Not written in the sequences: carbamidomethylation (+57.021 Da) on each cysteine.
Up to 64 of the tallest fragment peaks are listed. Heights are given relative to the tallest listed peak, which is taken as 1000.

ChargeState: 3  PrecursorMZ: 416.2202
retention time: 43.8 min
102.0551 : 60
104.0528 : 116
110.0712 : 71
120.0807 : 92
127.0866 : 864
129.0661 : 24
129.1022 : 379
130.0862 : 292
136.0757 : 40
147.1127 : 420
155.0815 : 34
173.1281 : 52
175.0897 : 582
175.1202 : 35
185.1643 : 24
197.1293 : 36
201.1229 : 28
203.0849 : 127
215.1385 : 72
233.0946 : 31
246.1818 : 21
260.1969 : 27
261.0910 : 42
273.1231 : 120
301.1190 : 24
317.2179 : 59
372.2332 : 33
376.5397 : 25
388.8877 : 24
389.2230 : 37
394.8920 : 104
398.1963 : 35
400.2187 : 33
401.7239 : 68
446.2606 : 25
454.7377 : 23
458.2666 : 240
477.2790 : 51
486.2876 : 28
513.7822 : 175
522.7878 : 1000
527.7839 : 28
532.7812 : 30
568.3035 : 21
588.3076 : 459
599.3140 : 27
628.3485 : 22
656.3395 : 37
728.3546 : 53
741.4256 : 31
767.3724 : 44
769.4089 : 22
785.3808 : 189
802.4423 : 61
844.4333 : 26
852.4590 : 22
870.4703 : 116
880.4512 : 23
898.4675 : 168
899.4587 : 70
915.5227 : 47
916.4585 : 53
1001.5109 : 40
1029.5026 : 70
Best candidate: AMELAREEGIK
Certainty: near certain
Elemental formula: C52H91N15O18S | Theoretical neutral mass: 1245.6387 Da | Bonds covered: 8 of 10 | Residues the ladder does not order: A5-E7
Explained peaks: [(102.06, "E immonium"), (104.05, "M immonium"), (129.10, "y1-H2O"), (130.09, "y1-NH3"), (147.11, "y1"), (175.09, "a2"), (203.08, "b2"), (233.09, "internal ME-CO"), (260.20, "y2"), (261.09, "internal ME"), (317.22, "y3"), (401.72, "y7++"), (446.26, "y4"), (458.27, "y8++"), (513.78, "y9-H2O++"), (522.79, "y9++"), (588.31, "y10++"), (802.44, "y7"), (915.52, "y8")]

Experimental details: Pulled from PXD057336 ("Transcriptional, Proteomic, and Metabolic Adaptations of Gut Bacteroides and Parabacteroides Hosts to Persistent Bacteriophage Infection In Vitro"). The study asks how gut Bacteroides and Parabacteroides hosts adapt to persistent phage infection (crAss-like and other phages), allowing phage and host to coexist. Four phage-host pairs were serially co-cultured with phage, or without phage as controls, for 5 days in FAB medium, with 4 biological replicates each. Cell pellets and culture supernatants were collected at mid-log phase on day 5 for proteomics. Protein cleavage by trypsin. Data were collected with HCD fragmentation on Orbitrap Exploris 480.